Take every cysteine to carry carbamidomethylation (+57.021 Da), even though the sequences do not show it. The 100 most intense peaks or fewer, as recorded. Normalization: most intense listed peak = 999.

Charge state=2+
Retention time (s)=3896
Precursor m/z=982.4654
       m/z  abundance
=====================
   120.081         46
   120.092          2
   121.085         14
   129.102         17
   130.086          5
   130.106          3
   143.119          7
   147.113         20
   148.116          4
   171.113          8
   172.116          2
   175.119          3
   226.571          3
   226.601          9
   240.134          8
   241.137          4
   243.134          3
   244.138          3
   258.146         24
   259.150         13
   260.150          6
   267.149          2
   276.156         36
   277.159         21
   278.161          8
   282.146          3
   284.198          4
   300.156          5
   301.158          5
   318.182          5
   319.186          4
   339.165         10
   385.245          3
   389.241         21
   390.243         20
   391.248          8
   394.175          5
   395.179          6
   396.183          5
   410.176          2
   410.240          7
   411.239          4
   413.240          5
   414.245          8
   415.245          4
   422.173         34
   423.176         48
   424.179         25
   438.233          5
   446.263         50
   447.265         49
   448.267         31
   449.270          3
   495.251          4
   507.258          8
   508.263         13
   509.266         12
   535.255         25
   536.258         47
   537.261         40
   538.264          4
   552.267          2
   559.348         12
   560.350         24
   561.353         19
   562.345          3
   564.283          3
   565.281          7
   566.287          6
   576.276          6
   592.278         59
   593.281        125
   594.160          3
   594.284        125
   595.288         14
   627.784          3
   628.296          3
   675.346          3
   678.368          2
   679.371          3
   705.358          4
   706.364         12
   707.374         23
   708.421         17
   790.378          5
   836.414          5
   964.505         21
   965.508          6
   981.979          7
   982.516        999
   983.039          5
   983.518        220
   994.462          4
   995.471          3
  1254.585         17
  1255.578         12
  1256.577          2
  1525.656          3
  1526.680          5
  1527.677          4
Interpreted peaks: 175.12 y1 +R | 576.28 y5 | 675.35 y6 +V | 790.38 y7 +D | 994.46 y9 +GF | 1254.59 y11 +PY | 627.78 y11(2+) | 1526.68 y15 | 282.15 b3 +(-17.03)-QGL | 339.17 b4 +G | 438.23 b5 +V | 495.25 b6 +G | 552.27 b7 +G | 535.26 b7-17 | 592.28 b8-17 | 410.24 a5 | 120.08 F immonium | 995.47 y9 13C | 1255.58 y11 13C | 1256.58 y11 13C2 | 1527.68 y15 13C
Likeliest peptide: (-17.03)-QGLGVGGGTPYGFDVGQSER
Estimated confidence: 0.99
Alternatives: none in contention
PTMs: cyclisation to pyroglutamate on the N-terminus
Molecular formula: C85H126N24O30
Monoisotopic mass: 1962.9072 Da
Matched intensity: 9%
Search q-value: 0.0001
Neutral mass: 1962.916 Da

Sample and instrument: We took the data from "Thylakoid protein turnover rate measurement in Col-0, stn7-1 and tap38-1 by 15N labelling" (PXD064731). Taxon: Arabidopsis thaliana. Experimental condition: strain: Col-0; genotype: wild type; treatment: 15N metabolic labelling. Protein cleavage by trypsin. Run on Orbitrap Exploris 240, fragmented with HCD.